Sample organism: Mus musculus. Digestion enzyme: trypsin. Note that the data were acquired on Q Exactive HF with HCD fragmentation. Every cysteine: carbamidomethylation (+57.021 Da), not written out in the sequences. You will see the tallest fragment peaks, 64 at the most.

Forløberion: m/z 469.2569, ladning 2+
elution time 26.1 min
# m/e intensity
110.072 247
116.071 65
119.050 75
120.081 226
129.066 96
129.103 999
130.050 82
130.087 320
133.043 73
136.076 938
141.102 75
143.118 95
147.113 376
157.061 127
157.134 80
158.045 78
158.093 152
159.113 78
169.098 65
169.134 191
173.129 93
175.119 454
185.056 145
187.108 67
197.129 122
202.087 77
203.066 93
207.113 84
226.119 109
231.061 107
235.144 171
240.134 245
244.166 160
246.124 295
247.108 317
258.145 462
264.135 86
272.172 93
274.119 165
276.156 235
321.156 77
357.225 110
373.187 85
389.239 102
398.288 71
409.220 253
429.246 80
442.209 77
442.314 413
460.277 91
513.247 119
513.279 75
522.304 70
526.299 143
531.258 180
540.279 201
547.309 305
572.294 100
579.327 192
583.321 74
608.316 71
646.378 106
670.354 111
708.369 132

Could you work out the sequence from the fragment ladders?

The neutral mass is 936.499 Da for the 2+ precursor at m/z 469.2569.

Starting from water plus a proton (19.018), the y series reads from the C-terminus:
y1 147.113: +128.095 = K
y2 276.156: +129.043 = E
y3 389.239: +113.083 = L/I
y4 460.277: +71.038 = A
y5 547.309: +87.032 = S
y6 646.378: +99.069 = V
Delta (MH+ - last y): 291.13 = a gap consistent with Q + Y

Combined: <gap 291.13>VSALEK. These steps give only the mass of each gap. Leu and Ile weigh the same, so both are written L.

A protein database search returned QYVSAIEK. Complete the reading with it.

QY weighs 291.122, for the gap of 291.13.
Calculated mass 936.492 Da; observed 936.499 Da.

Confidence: near certain, 99%
Assigned peaks:
m/z 129.10: y1-H2O
m/z 130.09: y1-NH3
m/z 136.08: imm. Y
m/z 147.11: y1
m/z 258.15: y2-H2O
m/z 264.14: a2
m/z 274.12: b2-H2O
m/z 276.16: y2
m/z 373.19: b3-H2O
m/z 389.24: y3
m/z 460.28: y4
m/z 531.26: b5-H2O
m/z 547.31: y5
m/z 646.38: y6